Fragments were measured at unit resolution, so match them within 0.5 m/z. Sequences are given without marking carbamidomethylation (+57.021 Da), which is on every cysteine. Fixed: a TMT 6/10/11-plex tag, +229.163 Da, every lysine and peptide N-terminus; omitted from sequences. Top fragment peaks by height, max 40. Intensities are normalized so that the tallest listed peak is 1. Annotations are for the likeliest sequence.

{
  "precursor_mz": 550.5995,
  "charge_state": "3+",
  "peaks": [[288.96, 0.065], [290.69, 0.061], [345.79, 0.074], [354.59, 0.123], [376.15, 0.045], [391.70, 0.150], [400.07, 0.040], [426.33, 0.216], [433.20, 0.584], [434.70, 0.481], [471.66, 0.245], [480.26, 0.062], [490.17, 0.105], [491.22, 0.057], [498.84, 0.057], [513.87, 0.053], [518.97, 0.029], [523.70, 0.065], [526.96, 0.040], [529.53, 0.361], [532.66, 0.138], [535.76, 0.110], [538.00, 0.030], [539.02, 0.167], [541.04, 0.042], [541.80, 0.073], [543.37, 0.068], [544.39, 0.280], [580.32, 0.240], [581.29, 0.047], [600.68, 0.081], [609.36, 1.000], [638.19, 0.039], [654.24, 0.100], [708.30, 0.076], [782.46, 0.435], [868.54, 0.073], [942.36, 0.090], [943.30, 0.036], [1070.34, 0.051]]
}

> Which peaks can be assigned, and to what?
290.69: y3^2+; 354.59: y4^2+; 376.15: y1; 391.70: b4^2+; 433.20: y2; 434.70: y5^2+; 471.66: b5^2+; 490.17: y6-NH3^2+ or y6-H2O^2+; 498.84: y6^2+; 535.76: b6^2+; 580.32: y3; 581.29: y3 iso1; 600.68: b7-H2O^2+ or b7-NH3^2+; 609.36: b7^2+; 654.24: b3; 708.30: y4; 782.46: b4; 868.54: y5; 942.36: b5; 943.30: b5 iso1; 1070.34: b6

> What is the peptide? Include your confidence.
NM(+15.99)YQCQM(+15.99)GK 99%

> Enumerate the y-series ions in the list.
y1, y2, y3, y4, y5 and y6.

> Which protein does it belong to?
DNA-directed RNA polymerase I subunit RPA135 (RPA135, P22138), residues 715 to 723.